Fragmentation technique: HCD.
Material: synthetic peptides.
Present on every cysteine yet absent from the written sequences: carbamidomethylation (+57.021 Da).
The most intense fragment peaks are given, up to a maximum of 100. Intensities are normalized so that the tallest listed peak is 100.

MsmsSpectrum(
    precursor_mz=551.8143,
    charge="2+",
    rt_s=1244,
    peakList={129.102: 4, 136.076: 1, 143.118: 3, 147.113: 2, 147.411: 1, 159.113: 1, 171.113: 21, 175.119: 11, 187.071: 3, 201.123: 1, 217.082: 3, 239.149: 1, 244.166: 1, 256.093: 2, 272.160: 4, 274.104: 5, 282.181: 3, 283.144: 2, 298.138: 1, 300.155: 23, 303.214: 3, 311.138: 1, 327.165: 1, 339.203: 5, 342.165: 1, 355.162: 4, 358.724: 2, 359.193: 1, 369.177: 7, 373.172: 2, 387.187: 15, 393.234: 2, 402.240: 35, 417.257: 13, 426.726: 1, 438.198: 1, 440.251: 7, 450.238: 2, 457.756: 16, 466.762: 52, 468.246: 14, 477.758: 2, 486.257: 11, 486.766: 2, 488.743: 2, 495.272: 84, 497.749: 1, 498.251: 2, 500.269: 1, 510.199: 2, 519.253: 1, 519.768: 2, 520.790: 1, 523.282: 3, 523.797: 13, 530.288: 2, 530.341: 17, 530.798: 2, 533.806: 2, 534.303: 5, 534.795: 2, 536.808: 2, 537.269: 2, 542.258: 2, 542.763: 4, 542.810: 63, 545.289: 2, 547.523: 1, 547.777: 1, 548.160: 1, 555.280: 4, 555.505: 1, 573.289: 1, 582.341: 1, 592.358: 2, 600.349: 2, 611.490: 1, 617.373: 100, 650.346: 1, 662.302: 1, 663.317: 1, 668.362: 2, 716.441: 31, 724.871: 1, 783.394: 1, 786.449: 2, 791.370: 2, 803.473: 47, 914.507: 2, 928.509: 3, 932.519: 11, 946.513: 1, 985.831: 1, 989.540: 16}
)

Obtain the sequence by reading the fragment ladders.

The precursor's neutral mass is 1101.614 Da, given m/z 551.8143 and charge 2+.

In the y series, reading runs from the C-terminus and begins at water plus a proton (19.018):
y1 175.119: +156.101 = R
y2 303.214: +128.095 = K
y3 417.257: +114.043 = N
y4 530.341: +113.084 = L/I
y5 617.373: +87.032 = S
y6 716.441: +99.068 = V
y7 803.473: +87.032 = S
y8 932.519: +129.046 = E
y9 989.540: +57.021 = G
Mass difference, last y ion to MH+: 113.08 = L/I

b series from the N-terminal end, starting value H+ (1.007):
b2 171.113: +170.106 = a gap that may be A + V, or G + L/I (this step gives no order)
b3 300.155: +129.042 = E
b4 387.187: +87.032 = S
b5 486.257: +99.070 = V
b6 573.289: +87.032 = S
b 928.509: +355.220 = an unresolved gap
Remaining mass between the last b ion and MH+ - H2O: 156.10 = R

So the match is LGESVSLNKR, and its mass works out to 1101.614 Da. The ladders do not distinguish L from I.

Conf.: 99%
Annotated peaks: y5 at 617.373, y9²⁺ at 495.272, prec-H2O²⁺ at 542.810, y8²⁺ at 466.762, y7 at 803.473, y7²⁺ at 402.240, y6 at 716.441, b3 at 300.155, b2 at 171.113, y4 at 530.341, y8-H2O²⁺ at 457.756, y9 at 989.540, b4 at 387.187, b5-H2O at 468.246, y3 at 417.257, b5 at 486.257, y1 at 175.119, y8 at 932.519, b4-H2O at 369.177, internal GES at 274.104, b6-H2O at 555.280, a3 at 272.160, internal GE at 187.071, internal ES at 217.082, y2 at 303.214, a2 at 143.118, b9 at 928.509, internal GESV at 373.172, a6 at 545.289, y7-NH3 at 786.449, y5-NH3 at 600.349, y8-H2O at 914.507, b7-H2O at 668.362, y6²⁺ at 358.724, y7-H2O²⁺ at 393.234, internal GES-H2O at 256.093, a4 at 359.193, internal SL at 201.123, b8-NH3 at 783.394, b6 at 573.289